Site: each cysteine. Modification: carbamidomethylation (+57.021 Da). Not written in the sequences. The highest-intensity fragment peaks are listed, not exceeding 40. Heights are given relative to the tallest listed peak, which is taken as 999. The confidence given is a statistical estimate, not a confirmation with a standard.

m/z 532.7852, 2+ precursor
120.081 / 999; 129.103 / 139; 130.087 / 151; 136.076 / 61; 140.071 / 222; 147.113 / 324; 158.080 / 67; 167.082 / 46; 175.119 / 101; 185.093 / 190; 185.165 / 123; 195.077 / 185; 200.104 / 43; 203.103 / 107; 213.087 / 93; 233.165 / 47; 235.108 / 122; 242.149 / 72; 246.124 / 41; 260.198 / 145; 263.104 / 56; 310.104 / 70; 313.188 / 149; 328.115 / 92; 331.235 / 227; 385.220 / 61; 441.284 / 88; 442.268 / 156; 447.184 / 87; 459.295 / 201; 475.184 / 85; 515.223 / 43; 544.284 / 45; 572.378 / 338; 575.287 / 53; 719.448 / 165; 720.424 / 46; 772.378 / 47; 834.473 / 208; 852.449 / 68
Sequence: ETDFLQALK 0.99
Modifications: none
Elemental formula: C48H77N11O16
Cleavages seen: 7 of 8
Measured neutral mass: 1063.556 Da
Termini: one end was not made by the enzyme
Assignments:
| m/z | ion |
|---|---|
| 120.08 | Imm-F |
| 129.10 | y1-H2O |
| 130.09 | y1-NH3 |
| 147.11 | y1 |
| 200.10 | int(QA) |
| 203.10 | a2 |
| 213.09 | b2-H2O |
| 235.11 | int(DF-CO) |
| 242.15 | int(LQ) |
| 260.20 | y2 |
| 263.10 | int(DF) |
| 313.19 | int(LQA) |
| 328.12 | b3-H2O |
| 331.24 | y3 |
| 441.28 | y4-H2O |
| 442.27 | y4-NH3 |
| 459.30 | y4 |
| 475.18 | b4-H2O |
| 572.38 | y5 |
| 719.45 | y6 |
| 834.47 | y7 |

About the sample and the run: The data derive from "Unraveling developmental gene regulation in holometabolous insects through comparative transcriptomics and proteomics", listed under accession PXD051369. The sample analysed here came from Bombyx mori. Protease used: trypsin. Instrument = Orbitrap Exploris 480; fragmentation = HCD.